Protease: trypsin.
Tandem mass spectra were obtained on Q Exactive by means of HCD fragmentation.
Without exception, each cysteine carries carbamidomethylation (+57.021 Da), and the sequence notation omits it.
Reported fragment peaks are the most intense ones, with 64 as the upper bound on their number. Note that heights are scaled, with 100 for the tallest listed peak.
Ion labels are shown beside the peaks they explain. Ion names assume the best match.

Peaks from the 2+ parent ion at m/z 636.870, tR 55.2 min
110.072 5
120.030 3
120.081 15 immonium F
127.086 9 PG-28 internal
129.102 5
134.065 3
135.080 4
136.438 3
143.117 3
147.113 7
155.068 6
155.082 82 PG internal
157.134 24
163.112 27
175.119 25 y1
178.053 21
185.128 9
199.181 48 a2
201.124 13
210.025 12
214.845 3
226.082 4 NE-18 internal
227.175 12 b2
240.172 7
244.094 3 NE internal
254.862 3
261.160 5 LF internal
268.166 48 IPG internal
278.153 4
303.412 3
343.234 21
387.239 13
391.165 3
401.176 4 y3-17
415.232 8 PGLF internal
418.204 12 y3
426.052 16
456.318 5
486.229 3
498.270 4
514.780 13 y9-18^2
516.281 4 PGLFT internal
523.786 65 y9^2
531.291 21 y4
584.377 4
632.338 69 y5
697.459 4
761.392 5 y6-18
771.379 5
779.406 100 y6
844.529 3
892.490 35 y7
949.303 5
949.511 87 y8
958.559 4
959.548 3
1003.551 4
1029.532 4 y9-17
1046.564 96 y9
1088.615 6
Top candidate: LIPGLFTINER
ID confidence: confident, 99%
Modifications: none
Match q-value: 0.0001
Residues the ladder does not order: N9-E10